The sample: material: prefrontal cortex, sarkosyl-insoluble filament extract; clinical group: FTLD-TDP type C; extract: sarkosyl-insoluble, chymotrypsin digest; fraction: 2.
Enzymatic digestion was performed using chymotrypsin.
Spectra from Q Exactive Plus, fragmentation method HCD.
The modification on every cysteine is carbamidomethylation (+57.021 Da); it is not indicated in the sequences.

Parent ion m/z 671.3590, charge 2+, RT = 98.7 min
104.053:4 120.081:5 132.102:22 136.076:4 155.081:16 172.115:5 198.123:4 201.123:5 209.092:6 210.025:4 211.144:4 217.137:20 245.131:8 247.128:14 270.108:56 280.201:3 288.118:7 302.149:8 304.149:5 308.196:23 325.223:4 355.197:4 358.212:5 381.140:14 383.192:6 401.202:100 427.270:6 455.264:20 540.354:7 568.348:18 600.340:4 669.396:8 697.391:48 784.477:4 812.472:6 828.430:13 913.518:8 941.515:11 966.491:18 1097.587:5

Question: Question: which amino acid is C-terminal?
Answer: L/I (leucine or isoleucine).

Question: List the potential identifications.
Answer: MLPPLFLEPGDL
Est. probability: 99%

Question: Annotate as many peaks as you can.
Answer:
* 401.202 = y4
* 270.108 = int(PGD)
* 697.391 = int(PPLFLE)
* 308.196 = int(LPP)
* 132.102 = y1
* 217.137 = a2
* 455.264 = int(PPLF)
* 568.348 = int(PPLFL)
* 247.128 = y2
* 941.515 = b8
* 913.518 = a8
* 245.131 = b2
* 812.472 = b7
* 383.192 = y4-H2O
* 120.081 = immonium F
* 358.212 = int(PLF)
* 304.149 = y3
* 1097.587 = y10
* 784.477 = a7
* 600.340 = int(PLFLE)
* 104.053 = immonium M